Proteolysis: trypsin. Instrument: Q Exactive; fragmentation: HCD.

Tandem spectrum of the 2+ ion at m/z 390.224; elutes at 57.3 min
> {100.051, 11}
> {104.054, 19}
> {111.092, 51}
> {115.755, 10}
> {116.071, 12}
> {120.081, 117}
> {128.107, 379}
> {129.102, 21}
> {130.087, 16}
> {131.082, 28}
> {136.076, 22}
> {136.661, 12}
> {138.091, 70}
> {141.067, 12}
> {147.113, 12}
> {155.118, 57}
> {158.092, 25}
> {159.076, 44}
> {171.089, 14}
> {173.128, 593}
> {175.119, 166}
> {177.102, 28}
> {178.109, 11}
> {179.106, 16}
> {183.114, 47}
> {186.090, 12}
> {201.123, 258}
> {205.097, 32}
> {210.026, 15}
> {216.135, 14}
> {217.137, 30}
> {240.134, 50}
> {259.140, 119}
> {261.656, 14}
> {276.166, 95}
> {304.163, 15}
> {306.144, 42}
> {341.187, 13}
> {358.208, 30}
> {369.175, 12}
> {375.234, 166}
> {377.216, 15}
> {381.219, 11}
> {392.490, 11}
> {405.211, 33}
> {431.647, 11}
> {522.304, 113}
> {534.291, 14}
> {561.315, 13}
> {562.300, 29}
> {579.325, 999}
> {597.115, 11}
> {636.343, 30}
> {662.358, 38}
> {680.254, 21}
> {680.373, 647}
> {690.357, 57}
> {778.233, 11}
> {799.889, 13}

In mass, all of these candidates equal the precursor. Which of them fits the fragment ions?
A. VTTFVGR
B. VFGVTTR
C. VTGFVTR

VTGFVTR (C). b and y ions matched: 4 for A, 5 for B and 9 for C.

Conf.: 0.99
Peak labels: imm(F) (120.08), int(TG-CO) (131.08), int(TG-H2O) (141.07), y1-NH3+ (158.09), int(TG) (159.08), a2+ (173.13), y1+ (175.12), int(GF-CO) (177.10), b2-H2O+ (183.11), b2+ (201.12), int(GF) (205.10), b3-H2O+ (240.13), y2-NH3+ (259.14), y4++ (261.66), y2+ (276.17), int(GFV) (304.16), int(TGF) (306.14), y3-NH3+ (358.21), y3+ (375.23), a4+ (377.22), prec-H2O++ (381.22), b4+ (405.21), y4+ (522.30), y5-H2O+ (561.32), y5-NH3+ (562.30), y5+ (579.33), y6-H2O+ (662.36), y6+ (680.37)